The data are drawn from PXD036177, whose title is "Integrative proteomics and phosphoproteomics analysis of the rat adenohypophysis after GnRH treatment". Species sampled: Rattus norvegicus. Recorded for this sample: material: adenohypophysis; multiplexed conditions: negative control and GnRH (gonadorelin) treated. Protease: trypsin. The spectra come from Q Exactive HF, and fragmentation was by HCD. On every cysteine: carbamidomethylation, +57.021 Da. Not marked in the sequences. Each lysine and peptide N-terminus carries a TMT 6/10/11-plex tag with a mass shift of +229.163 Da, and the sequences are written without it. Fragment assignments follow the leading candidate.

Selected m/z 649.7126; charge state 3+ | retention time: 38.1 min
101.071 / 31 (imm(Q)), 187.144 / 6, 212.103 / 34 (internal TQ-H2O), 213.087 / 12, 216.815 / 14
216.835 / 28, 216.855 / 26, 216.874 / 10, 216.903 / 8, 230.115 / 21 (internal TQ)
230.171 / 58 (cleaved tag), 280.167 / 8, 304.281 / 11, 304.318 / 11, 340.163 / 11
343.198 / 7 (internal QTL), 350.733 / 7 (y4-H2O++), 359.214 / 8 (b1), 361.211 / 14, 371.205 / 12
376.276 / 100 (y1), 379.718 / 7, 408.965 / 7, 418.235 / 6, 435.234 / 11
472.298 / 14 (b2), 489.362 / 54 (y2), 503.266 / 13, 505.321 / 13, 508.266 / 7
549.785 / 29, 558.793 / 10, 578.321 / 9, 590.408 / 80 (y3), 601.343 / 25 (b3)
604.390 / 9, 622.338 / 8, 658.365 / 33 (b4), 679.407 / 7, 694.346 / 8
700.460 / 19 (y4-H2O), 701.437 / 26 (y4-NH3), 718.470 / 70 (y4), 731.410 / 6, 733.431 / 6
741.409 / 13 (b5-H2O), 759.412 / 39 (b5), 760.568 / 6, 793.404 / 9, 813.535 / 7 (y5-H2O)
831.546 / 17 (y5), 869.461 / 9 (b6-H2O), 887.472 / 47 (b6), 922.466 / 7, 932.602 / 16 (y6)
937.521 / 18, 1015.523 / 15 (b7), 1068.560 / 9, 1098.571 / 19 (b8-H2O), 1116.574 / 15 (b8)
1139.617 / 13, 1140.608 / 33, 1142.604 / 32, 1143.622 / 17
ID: ELEGTQQTLQTIK, almost certain, 99%
PTMs: only the fixed ones
Error: +3.6 ppm
Share of listed intensity explained: 62%
Backbone bonds with an ion: 12 of 12
Measured neutral mass: 1946.116 Da